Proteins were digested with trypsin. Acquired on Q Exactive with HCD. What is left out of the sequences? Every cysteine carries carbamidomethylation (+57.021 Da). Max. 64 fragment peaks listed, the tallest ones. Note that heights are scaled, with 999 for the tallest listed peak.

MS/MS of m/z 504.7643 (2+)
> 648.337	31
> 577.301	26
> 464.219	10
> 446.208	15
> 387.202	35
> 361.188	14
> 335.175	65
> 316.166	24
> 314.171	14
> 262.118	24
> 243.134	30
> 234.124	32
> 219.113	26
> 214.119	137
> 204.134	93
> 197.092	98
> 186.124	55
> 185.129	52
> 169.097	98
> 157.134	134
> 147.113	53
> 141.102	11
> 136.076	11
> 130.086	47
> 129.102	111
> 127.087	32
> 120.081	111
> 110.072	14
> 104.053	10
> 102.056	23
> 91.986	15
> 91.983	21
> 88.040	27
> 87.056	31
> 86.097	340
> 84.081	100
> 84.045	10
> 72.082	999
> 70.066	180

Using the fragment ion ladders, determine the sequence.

Given a precursor m/z of 504.7643 and a charge of 2+, the neutral mass equals 1007.514 Da.

y ladder (C-terminus first), start = water + proton (19.018):
y1 147.113: +128.095 = K
y2 204.134: +57.021 = G
y3 335.175: +131.041 = M
y4 464.219: +129.044 = E
y5 577.301: +113.082 = L/I
y6 648.337: +71.036 = A
Going from the last y ion to the whole peptide (MH+): 360.18 = a stretch that the mass alone does not identify

With a proton (1.007) as the starting point, the b ladder from the N-terminus reads:
b2 214.119: +213.112 = a gap that may be G + R, or N + V (this step gives no order)
b3 361.188: +147.069 = F

Together the steps give <213.112>FALEMGK, with each open stretch written as its mass. Mass does not tell L from I, so L stands for either.

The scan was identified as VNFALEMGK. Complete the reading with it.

- VN: calculated 213.111, observed 213.112
Its calculated mass is 1007.511 Da, and the precursor gives 1007.514.

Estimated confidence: 99%
Peaks accounted for: 72.08: immonium V, 86.10: immonium L/I, 214.12: b2, 157.13: int. AL-CO, 120.08: immonium F, 129.10: y1-H2O, 84.08: immonium K-NH3, 197.09: b2-NH3, 204.13: y2, 335.18: y3, 186.12: a2, 147.11: y1, 185.13: int. AL, 130.09: y1-NH3, 234.12: int. NF-CO, 87.06: immonium N, 648.34: y6, 243.13: int. LE, 219.11: int. FA, 577.30: y5, 262.12: int. NF, 102.06: immonium E, 446.21: y4-H2O, 314.17: int. ALE, 361.19: b3, 104.05: immonium M, 84.05: immonium E-H2O, 464.22: y4